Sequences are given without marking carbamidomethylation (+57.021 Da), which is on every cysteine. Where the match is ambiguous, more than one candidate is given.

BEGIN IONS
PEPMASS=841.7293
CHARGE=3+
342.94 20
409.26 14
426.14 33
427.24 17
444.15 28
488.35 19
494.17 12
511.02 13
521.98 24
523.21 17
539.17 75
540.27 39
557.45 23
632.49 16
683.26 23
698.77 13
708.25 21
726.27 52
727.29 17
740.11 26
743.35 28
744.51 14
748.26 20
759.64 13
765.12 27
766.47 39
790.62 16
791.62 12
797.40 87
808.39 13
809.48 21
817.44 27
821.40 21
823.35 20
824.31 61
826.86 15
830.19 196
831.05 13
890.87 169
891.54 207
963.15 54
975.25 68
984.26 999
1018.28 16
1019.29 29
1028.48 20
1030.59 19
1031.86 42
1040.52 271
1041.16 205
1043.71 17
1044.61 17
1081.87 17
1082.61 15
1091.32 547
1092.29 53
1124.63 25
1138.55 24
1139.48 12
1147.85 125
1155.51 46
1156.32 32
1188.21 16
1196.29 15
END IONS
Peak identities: 1019.29 y10; 890.87 y17 2+; 984.26 y18 2+ +W; 1040.52 y19 2+ +L; 1091.32 y20 2+ +T; 1147.85 y21 2+ +L; 444.15 b4; 743.35 b6 +LW; 1138.55 y21-H2O 2+; 426.14 b4-H2O; 539.17 b5-H2O; 726.27 b6-NH3; 1028.48 b9-H2O; 727.29 b6-NH3 isotope; 744.51 b6 isotope
Best candidate: DNLTLWTSDLTEDGGDEVKEASK
Confidence: high
Modifications: none
Molecular formula: C106H167N27O44
Calculated monoisotopic mass: 2522.1660 Da
Mass error: +0.0 ppm
Explained intensity: 58%
Bonds covered: 6 of 22
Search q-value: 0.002
Protein match: 14-3-3-like protein GF14-C (GF14C, Q6ZKC0)
Location: 227-249
Order taken from the database: D1-N2, T7-D13, G14-K23

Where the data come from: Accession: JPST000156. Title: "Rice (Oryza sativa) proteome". Taxon: Oryza sativa. Sample conditions: material: undifferentiated cultured cells; extract: tryptic digest. Digested with trypsin. Mass spectrometer used: LTQ Orbitrap. MS2 resolution: low (0.5 m/z tolerance).